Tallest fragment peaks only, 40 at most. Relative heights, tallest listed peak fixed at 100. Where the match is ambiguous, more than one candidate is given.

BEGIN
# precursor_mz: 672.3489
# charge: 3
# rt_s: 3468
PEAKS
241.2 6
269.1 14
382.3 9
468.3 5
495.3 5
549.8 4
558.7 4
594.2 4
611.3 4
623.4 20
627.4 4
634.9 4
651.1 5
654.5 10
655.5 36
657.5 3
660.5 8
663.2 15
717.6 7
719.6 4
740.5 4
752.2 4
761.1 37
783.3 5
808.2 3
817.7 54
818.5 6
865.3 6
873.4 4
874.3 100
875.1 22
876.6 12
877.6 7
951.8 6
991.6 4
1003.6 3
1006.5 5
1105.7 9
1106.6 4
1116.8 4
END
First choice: (+26)-IEILSTINVEHSDDLYK (75%)
Measured neutral mass: 2014.025 Da
Ion assignments:
  241.2 a(2)
  269.1 b(2)
  382.3 b(3)
  495.3 b(4)
  655.5 a(6)
  717.6 y(12) 2+
  740.5 y(6)
  761.1 y(13) 2+
  817.7 y(14) 2+
  874.3 y(15) 2+
  991.6 b(9)-H2O
  1006.5 y(8)
  1105.7 y(9)
  1106.6 y(9) isotope

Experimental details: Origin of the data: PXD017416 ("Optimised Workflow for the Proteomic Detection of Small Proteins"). Source species: Bacillus subtilis subsp. subtilis str. 168. The sample: strain: 168 trp+; material: cells (intracellular proteins); extract: Lys-C digest; method: LTQ Orbitrap Elite, CID. Peptides were fragmented with CID. Fragment tolerance: 0.5 m/z.